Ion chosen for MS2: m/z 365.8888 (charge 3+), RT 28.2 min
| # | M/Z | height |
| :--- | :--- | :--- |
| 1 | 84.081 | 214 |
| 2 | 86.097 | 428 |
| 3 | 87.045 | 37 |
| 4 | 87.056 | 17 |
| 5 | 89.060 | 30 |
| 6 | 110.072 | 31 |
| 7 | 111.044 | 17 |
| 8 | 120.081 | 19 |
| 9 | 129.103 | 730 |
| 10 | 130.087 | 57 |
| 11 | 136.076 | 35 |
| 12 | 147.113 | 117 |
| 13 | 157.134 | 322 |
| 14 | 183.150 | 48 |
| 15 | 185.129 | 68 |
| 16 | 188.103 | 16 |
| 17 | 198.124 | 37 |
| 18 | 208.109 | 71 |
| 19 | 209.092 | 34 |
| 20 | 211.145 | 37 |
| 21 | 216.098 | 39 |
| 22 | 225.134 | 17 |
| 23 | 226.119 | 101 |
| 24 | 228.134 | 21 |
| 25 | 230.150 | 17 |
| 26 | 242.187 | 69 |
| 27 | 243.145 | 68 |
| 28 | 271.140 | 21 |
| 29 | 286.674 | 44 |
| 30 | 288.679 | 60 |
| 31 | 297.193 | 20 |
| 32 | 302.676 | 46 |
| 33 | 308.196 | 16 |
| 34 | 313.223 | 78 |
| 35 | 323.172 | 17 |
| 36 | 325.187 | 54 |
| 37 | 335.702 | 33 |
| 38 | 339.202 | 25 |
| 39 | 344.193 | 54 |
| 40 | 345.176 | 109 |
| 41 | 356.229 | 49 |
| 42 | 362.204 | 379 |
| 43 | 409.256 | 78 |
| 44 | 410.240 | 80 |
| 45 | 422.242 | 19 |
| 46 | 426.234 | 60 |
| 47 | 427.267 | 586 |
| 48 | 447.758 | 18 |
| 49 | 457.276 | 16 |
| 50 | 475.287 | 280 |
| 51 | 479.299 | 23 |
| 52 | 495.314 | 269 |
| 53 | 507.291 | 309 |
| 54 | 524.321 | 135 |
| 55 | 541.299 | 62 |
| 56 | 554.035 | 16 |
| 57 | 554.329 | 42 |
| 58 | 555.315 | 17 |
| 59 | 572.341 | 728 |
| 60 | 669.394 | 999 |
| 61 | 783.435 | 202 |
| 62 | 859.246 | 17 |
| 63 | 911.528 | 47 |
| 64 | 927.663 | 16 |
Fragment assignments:
84.081,K-NH3 immonium
86.097,L/I immonium
87.056,N immonium
129.103,y1-H2O
130.087,y1-NH3
147.113,y1
157.134,a2
183.150,int(PI-CO)
185.129,b2
188.103,int(NT-CO)
211.145,int(PI)
216.098,int(NT)
228.134,int(IN)
230.150,y2-H2O
242.187,int(LK)
243.145,int(KN)
286.674,y5++
302.676,b6-NH3++
308.196,int(PPI)
313.223,b3
325.187,int(PIN)
344.193,y3-H2O
345.176,y3-NH3
356.229,int(LKN)
362.204,y3
409.256,b4-H2O
410.240,b4-NH3
422.242,int(NPPI)
426.234,int(PINT)
427.267,b4
447.758,y8-NH3++
457.276,y4-H2O
475.287,y4
507.291,b5-NH3
524.321,b5
554.329,y5-H2O
555.315,y5-NH3
572.341,y5
669.394,y6
783.435,y7
911.528,y8
Interpretation: ALKNPPINTK
Probability correct: 99%
Alternatives: none in contention
Precursor mass error: -0.2 ppm | Intensity explained: 87% | Protein: Actin-related protein 2/3 complex subunit 5 (ARPC5, O15511) | Protein positions: 58-67 | Taxon: Homo sapiens | Precursor neutral mass: 1094.645 Da | Order taken from the database: A1-L2, N8-T9

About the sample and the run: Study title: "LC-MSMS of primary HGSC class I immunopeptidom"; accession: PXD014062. The sample comes from Homo sapiens. Tumor homogenized in CHAPS lysis buffer; MHC class I peptides immunoprecipitated with W6/32 antibody beads, dried; nano-LC C18 56-min gradient on Q Exactive HF, data-dependent top-20 MS/MS. Recorded for this sample: material: ovarian tumor tissue; clinical group: high-grade serous ovarian carcinoma; extract: MHC class I immunoprecipitated peptides (W6/32). Digestion protocol: none (no protease). MS/MS acquired on Q Exactive HF.